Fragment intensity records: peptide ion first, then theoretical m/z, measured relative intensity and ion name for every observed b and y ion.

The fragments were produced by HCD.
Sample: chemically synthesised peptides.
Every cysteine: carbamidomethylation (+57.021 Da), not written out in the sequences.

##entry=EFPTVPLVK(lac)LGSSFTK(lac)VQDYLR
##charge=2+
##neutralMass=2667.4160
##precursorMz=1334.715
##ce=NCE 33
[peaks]
> [175.119,28%] y1
> [277.118,22%] b2
> [288.203,6%] y2
> [374.171,6%] b3
> [451.266,54%] y3
> [475.219,3%] b4
> [566.293,12%] y4
> [574.287,9%] b5
> [694.352,24%] y5
> [714.393,4%] b13 2+
> [793.415,19%] y13 2+
> [793.420,19%] y6
> [993.536,13%] y7
> [1048.075,4%] y17 2+
> [1094.584,14%] y8
> [1241.652,15%] y9
> [1328.684,19%] y10
> [1415.717,26%] y11
> [1472.738,100%] y12
> [1585.822,53%] y13
> [1785.938,43%] y14
> [1885.007,13%] y15

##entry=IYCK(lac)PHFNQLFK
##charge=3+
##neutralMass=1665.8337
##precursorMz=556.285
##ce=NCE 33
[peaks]
> [147.113,20%] y1
> [277.155,8%] b2
> [294.181,29%] y2
> [367.681,1%] b5 2+
> [407.265,5%] y3
> [467.251,17%] y7 2+
> [515.777,23%] y8 2+
> [535.324,2%] y4
> [615.835,12%] y9 2+
> [637.301,8%] b4
> [649.367,10%] y5
> [796.435,21%] y6
> [933.494,12%] y7
> [1030.547,100%] y8
> [1230.663,6%] y9

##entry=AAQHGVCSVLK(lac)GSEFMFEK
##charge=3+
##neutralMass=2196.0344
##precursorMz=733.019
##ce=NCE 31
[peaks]
> [143.081,14%] b2
> [147.113,22%] y1
> [271.140,5%] b3
> [276.155,14%] y2
> [408.199,10%] b4
> [423.224,38%] y3
> [459.207,3%] y7 2+
> [465.220,6%] b5
> [554.264,15%] y4
> [564.289,21%] b6
> [587.776,6%] y9 2+
> [640.824,5%] b12 2+
> [701.333,24%] y5
> [748.862,2%] b14 2+
> [830.375,10%] y6
> [866.918,5%] y14 2+
> [917.407,15%] y7
> [963.958,1%] y16 2+
> [974.429,100%] y8
> [1025.972,3%] b18 2+
> [1174.545,31%] y9
> [1223.620,2%] b11
> [1280.642,2%] b12
> [1287.629,16%] y10
> [1367.674,1%] b13